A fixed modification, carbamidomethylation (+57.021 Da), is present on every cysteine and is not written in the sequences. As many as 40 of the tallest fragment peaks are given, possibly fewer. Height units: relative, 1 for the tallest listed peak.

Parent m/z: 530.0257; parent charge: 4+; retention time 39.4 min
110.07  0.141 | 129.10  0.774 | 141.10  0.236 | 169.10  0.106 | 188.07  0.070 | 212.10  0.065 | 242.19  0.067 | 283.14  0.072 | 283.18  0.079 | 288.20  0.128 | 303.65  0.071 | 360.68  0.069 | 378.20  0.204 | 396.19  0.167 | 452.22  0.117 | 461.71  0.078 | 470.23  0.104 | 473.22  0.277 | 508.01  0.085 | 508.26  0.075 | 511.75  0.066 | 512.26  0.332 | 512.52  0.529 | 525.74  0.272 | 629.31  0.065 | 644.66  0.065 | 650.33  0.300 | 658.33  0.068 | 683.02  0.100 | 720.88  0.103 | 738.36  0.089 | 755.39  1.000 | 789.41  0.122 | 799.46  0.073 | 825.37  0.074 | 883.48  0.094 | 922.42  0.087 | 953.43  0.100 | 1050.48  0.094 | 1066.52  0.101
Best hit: APGGASVHNAMQLKPGKPNGW (90%)
Chemical formula: C93H145N29O26S; Calculated monoisotopic mass: 2116.0636 Da; Mass error: +4.7 ppm; Share of listed intensity explained: 60%; Source protein: ADP-ribosylhydrolase ARH1 (ADPRH, P54922); Residues: 98-118; Species: Homo sapiens; Residues the ladder does not order: A5-V7, A10-L13, G16-K17, P18-W21
Ions assigned: 473.22 (y_4), 658.33 (y_6), 755.39 (y_7), 378.20 (y_7++), 883.48 (y_8), 720.88 (y_13++), 789.41 (y_14++), 650.33 (y_19+++), 512.26 (y_20++++), 169.10 (b_2), 283.14 (b_4), 396.19 (b_9++), 738.36 (y_7-NH3), 141.10 (a_2), 212.10 (internal PN), 242.19 (internal LK), 283.18 (internal KPG), 110.07 (H immonium), 512.52 (y_20++++ isotope)

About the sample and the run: Species: Homo sapiens. Ion dissociation was performed by HCD.